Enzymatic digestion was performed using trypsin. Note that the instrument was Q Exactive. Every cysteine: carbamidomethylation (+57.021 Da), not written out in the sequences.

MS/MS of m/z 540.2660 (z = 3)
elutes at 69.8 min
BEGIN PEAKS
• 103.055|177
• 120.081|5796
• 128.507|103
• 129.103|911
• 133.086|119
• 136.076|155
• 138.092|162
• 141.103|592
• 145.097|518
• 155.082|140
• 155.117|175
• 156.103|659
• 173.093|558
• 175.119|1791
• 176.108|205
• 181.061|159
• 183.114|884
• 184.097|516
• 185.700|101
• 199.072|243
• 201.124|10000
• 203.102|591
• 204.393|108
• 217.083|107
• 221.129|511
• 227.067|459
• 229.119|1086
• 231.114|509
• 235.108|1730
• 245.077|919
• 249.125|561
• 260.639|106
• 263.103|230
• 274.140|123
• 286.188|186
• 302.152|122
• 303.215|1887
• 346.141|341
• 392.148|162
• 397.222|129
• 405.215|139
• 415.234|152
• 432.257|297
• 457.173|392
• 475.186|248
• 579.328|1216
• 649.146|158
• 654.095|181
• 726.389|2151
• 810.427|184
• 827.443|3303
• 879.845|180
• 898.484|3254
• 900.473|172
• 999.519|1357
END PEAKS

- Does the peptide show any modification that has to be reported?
  No modification to report.

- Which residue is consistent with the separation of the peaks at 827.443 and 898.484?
  gap=71.041; residue=alanine (A); residue mass=71.037

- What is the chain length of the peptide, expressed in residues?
  13 residues.

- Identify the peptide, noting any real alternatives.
  DLEDFTATFFEKR [confident, 99%]

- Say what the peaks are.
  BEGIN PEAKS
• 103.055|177 unassigned
• 120.081|5796 F immonium
• 128.507|103 unassigned
• 129.103|911 unassigned
• 133.086|119 unassigned
• 136.076|155 unassigned
• 138.092|162 unassigned
• 141.103|592 unassigned
• 145.097|518 int TA-CO
• 155.082|140 int TA-H2O
• 155.117|175 unassigned
• 156.103|659 unassigned
• 173.093|558 int TA
• 175.119|1791 y1
• 176.108|205 unassigned
• 181.061|159 unassigned
• 183.114|884 unassigned
• 184.097|516 unassigned
• 185.700|101 unassigned
• 199.072|243 unassigned
• 201.124|10000 a2
• 203.102|591 unassigned
• 204.393|108 unassigned
• 217.083|107 int ED-CO
• 221.129|511 int FT-CO
• 227.067|459 int ED-H2O
• 229.119|1086 b2
• 231.114|509 int FT-H2O
• 235.108|1730 int DF-CO
• 245.077|919 int ED
• 249.125|561 int FT
• 260.639|106 unassigned
• 263.103|230 int DF
• 274.140|123 int TAT
• 286.188|186 y2-NH3
• 302.152|122 unassigned
• 303.215|1887 y2
• 346.141|341 unassigned
• 392.148|162 int EDF
• 397.222|129 unassigned
• 405.215|139 int FEK
• 415.234|152 y3-NH3
• 432.257|297 y3
• 457.173|392 unassigned
• 475.186|248 unassigned
• 579.328|1216 y4
• 649.146|158 unassigned
• 654.095|181 unassigned
• 726.389|2151 y5
• 810.427|184 unassigned
• 827.443|3303 y6
• 879.845|180 unassigned
• 898.484|3254 y7
• 900.473|172 unassigned
• 999.519|1357 unassigned
END PEAKS

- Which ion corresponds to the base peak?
  m/z 201.124 represents a2, namely the first 2 residues (DL), charge 1+, minus CO.

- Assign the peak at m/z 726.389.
  The ion y5 accounts for m/z 726.389: the last 5 residues (FFEKR), charge 1+.

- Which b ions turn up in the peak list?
  b2.

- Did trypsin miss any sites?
  Missed cleavage count: 1; located after K12.